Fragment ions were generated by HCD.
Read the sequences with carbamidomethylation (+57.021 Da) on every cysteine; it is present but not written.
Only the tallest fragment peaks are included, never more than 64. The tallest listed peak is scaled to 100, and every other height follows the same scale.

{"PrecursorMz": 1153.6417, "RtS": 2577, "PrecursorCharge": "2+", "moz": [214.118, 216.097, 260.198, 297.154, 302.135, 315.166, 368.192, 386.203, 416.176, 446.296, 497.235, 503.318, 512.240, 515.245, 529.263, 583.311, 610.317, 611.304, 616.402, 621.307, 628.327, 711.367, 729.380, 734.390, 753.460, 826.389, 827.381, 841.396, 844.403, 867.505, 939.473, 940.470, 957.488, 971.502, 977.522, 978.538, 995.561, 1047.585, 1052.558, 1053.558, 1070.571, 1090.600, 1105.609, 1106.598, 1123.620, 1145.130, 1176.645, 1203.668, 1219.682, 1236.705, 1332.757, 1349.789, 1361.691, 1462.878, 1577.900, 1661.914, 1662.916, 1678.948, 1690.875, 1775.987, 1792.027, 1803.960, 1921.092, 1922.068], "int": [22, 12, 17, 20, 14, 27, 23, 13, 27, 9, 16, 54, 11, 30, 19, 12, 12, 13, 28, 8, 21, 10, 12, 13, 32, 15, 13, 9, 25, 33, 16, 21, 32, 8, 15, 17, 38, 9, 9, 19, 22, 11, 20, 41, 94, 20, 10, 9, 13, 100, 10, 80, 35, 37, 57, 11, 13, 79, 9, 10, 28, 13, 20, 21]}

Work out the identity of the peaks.
| m/z | ion |
|---|---|
| 260.198 | y2 +IK |
| 446.296 | y4 +SV |
| 503.318 | y5 +G |
| 616.402 | y6 +I |
| 753.460 | y7 +H |
| 867.505 | y8 +N |
| 995.561 | y9 +Q |
| 1123.620 | y10 +Q |
| 1236.705 | y11 +I |
| 1349.789 | y12 +L |
| 1462.878 | y13 +L |
| 1577.900 | y14 +D |
| 1678.948 | y15 +T |
| 1792.027 | y16 +L |
| 214.118 | b2 +VN |
| 315.166 | b3 +T |
| 386.203 | b4 +A |
| 515.245 | b5 +E |
| 628.327 | b6 +L |
| 729.380 | b7 +T |
| 844.403 | b8 +D |
| 957.488 | b9 +L |
| 1070.571 | b10 +L |
| 1690.875 | b15 |
| 1803.960 | b16 +I |
| 978.538 | y9-NH3 |
| 1105.609 | y10-H2O |
| 1106.598 | y10-NH3 |
| 1219.682 | y11-NH3 |
| 1332.757 | y12-NH3 |
| 1661.914 | y15-NH3 |
| 297.154 | b3-H2O |
| 368.192 | b4-H2O |
| 497.235 | b5-H2O |
| 610.317 | b6-H2O |
| 611.304 | b6-NH3 |
| 711.367 | b7-H2O |
| 826.389 | b8-H2O |
| 827.381 | b8-NH3 |
| 939.473 | b9-H2O |
| 940.470 | b9-NH3 |
| 1052.558 | b10-H2O |
| 1145.130 | prec-NH3++ |
| 216.097 | internal NT |
| 302.135 | internal TAE |
| 416.176 | internal NTAE |
| 1662.916 | y15-NH3 isotope |

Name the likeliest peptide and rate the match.
- VNTAELTDLLIQQNHIGSVIK: 99%

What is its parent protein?
BRCA2 and CDKN1A-interacting protein (BCCIP, Q9P287), residues 87 to 107.

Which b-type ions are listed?
b2, b3, b4, b5, b6, b7, b8, b9, b10, b15 and b16.

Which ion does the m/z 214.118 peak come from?
m/z 214.118 is due to b2, that is, the first 2 residues (VN), charge 1+.